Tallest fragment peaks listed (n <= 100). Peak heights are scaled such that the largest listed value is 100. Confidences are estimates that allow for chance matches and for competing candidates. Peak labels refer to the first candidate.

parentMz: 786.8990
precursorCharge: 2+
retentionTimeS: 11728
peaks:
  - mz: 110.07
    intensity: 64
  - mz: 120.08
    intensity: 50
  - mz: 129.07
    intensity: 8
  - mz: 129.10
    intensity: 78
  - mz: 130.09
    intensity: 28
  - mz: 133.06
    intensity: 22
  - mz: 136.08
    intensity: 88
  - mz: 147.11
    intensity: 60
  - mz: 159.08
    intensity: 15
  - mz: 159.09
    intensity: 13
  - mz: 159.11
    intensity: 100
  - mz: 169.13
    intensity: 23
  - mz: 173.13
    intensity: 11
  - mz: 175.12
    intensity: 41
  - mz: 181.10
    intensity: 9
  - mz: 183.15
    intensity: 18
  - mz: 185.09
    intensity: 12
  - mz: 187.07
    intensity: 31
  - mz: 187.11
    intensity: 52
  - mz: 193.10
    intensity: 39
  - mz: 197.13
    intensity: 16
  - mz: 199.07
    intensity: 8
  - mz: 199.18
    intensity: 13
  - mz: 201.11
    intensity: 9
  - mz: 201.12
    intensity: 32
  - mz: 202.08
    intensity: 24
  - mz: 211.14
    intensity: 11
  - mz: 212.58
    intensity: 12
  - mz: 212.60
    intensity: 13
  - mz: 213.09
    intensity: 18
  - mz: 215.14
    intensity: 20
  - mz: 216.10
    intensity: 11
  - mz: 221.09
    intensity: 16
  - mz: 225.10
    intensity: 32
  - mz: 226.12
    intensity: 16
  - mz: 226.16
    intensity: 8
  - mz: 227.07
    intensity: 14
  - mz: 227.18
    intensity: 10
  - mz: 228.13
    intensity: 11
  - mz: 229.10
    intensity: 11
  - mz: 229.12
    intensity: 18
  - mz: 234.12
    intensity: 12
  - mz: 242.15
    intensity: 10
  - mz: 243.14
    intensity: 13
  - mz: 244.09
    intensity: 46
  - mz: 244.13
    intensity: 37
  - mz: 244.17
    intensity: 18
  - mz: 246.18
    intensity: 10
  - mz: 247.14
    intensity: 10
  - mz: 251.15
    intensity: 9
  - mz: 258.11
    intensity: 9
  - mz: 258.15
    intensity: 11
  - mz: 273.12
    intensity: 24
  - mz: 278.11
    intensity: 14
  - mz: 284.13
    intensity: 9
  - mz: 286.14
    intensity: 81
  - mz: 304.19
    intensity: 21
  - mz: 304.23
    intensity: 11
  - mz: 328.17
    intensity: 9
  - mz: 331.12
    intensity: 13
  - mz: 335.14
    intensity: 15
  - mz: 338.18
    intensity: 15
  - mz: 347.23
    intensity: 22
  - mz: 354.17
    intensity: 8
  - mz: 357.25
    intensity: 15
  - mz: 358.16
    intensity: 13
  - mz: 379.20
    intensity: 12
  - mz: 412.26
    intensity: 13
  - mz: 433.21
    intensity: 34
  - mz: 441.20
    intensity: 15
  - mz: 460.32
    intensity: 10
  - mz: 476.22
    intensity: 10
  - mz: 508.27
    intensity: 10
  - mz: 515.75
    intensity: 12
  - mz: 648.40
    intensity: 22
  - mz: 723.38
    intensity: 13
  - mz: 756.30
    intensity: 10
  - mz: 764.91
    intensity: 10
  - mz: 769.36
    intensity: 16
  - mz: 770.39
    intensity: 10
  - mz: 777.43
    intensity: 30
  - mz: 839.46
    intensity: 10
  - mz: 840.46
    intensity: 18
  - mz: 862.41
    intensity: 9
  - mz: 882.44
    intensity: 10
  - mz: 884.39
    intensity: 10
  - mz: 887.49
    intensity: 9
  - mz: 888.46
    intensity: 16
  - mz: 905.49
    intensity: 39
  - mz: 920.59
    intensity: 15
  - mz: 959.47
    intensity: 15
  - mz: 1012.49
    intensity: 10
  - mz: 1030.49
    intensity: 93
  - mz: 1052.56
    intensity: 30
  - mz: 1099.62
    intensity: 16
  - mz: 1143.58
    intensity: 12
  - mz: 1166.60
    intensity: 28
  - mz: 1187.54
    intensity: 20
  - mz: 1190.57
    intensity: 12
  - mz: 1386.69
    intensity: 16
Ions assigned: 120.08 -> F immonium | 129.10 -> y1-H2O+ | 130.09 -> y1-NH3+ | 136.08 -> Y immonium | 147.11 -> y1+ | 159.11 -> a2+ | 187.11 -> b2+ | 226.12 -> b3-H2O+ | 244.13 -> b3+ | 246.18 -> y2+ | 335.14 -> int GYN | 347.23 -> y3+ | 460.32 -> y4+ | 648.40 -> y6+ | 777.43 -> y7+ | 887.49 -> y8-H2O+ | 888.46 -> y8-NH3+ | 905.49 -> y8+ | 1052.56 -> y9+ | 1166.60 -> y10+ | 1386.69 -> y12+
Top candidate: SVGYNFQESTLTVK
Certainty: 99%
PTMs: none | Chemical formula: C70H109N17O24 | Calculated monoisotopic mass: 1571.7831 Da | Explained intensity: 35% | Backbone bonds with an ion: 11 of 13 | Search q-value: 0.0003 | Order taken from the database: S1-V2, S9-T10

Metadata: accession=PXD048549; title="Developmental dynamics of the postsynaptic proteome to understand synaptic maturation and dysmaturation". The study covers Callithrix jacchus and Mus musculus. Cleaved with trypsin. Fragmentation by HCD; spectra measured on Q Exactive HF-X.